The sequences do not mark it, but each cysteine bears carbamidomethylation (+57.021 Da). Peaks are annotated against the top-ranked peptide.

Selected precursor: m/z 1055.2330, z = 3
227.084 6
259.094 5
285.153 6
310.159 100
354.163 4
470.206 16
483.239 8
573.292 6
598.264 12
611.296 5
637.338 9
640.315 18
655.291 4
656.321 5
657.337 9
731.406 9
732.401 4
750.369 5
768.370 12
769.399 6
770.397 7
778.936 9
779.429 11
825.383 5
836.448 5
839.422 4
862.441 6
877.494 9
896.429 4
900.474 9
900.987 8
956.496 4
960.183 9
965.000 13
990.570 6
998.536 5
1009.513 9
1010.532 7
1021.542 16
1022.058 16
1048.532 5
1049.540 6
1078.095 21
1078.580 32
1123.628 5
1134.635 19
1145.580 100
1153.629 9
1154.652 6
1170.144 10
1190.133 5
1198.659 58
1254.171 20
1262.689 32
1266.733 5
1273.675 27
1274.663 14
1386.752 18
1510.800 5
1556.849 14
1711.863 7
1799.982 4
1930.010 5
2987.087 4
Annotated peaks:
mz,ion
731.406,y7
862.441,y8
1048.532,y9
1145.580,y10
573.292,y10++
1273.675,y11
637.338,y11++
1386.752,y12
1556.849,y14
778.936,y14++
836.448,y15++
900.474,y16++
965.000,y17++
1021.542,y18++
1078.095,y19++
1134.635,y20++
1170.144,y21++
1198.659,y22++
1262.689,y23++
960.183,y24+++
640.315,b4
768.370,b5
825.383,b6
896.429,b7
1009.513,b8
956.496,y17-NH3++
1190.133,y22-NH3++
1254.171,y23-NH3++
750.369,b5-H2O
1049.540,precursor-NH3+++
470.206,int DK(bio)
483.239,int K(bio)Q
598.264,int DK(bio)Q
611.296,int K(bio)QGA
655.291,int DK(bio)QG
Match: GIDK(bio)QGALLLEQDGIIKPWMGGEISLR (confidence 90%)
Elemental formula: C141H231N37O41S2; Monoisotopic mass: 3162.6570 Da; Matched intensity: 63%; Precursor neutral mass: 3162.677 Da; Residues the ladder does not order: G1-D3, G14-I15, G21-R27

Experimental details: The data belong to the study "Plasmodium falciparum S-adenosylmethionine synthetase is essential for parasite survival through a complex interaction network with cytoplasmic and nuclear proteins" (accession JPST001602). Sample conditions: organism: Plasmodium falciparum; strain: NF54; extract: streptavidin pull-down of biotinylated proteins; method: nanoLC-MS/MS Orbitrap Exploris 480 DDA positive mode. Proteolysis: trypsin. The data were collected using HCD fragmentation.